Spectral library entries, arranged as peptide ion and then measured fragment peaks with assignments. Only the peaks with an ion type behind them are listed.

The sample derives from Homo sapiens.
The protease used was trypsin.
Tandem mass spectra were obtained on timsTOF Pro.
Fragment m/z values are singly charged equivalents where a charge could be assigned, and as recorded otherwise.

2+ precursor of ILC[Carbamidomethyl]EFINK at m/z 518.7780
261.157 0.03 = y2, 274.120 0.05 = int(LC[Carbamidomethyl]), 396.689 0.06 = y6-H2O 2+, 521.304 0.11 = y4, 550.235 0.07 = int(LC[Carbamidomethyl]EF),
632.351 0.02 = y5-H2O, 650.353 0.17 = y5, 663.313 0.04 = b5, 810.380 1.00 = y6, 923.469 0.18 = y7
Probability correct: 99%

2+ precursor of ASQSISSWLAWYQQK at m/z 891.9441
257.161 0.08 = y2-H2O, 374.165 0.31 = b4, 386.203 0.31 = y3-NH3, 403.229 0.28 = y3, 478.209 0.12 = int(WYQ),
549.271 0.11 = y4-NH3, 566.296 1.00 = y4, 574.283 0.07 = b6, 643.311 0.10 = b7-H2O, 752.373 0.67 = y5,
806.383 0.08 = y6-NH3, 823.409 0.89 = y6, 829.390 0.13 = b8-H2O, 847.387 0.20 = b8, 936.490 0.67 = y7,
1105.550 0.07 = y8-NH3, 1122.580 0.20 = y8, 1278.627 0.09 = y10-H2O, 1296.643 0.75 = y10
Probability correct: 99%